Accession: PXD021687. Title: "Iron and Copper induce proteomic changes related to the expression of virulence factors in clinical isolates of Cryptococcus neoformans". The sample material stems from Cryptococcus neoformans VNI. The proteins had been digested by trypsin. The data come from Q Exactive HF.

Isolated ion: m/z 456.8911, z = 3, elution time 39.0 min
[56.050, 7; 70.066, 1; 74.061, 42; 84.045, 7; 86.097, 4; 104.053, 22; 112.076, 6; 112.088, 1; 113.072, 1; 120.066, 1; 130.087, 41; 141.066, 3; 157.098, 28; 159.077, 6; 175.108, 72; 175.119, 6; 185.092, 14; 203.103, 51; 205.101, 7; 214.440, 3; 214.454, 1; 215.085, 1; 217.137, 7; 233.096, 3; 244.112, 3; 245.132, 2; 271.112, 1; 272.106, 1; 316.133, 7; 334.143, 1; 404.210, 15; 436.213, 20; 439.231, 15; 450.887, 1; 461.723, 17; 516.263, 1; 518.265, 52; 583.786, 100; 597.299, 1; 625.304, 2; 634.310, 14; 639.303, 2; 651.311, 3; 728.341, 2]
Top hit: TTMIDRPDYTR
P(correct): 99%
PTMs: none
Chemical formula: C57H93N17O20S
Bond coverage: 8 of 10
Protein match: Glucose-methanol-choline oxidoreductase (CNAG_05258, J9VS38)
Protein positions: 77-87
Neutral mass: 1367.651 Da
Residues the ladder does not order: P7-D8, Y9-T10
Fragment assignments: {"y1": 175.119, "y3": 439.231, "y5": 651.311, "y6++": 404.210, "y7++": 461.723, "y8++": 518.265, "y9++": 583.786, "y10++": 634.310, "b2": 203.103, "b3": 334.143, "y10-H2O++": 625.304, "b2-H2O": 185.092, "b3-H2O": 316.133, "a1": 74.061, "a2": 175.108, "precursor-H2O+++": 450.887, "int TM-CO": 205.101, "int TM-H2O": 215.085, "int MI-CO": 217.137, "int TM": 233.096, "int MI": 245.132, "int MIDR": 516.263, "imm P": 70.066, "imm L/I": 86.097, "imm M": 104.053, "imm R-NH3": 112.088}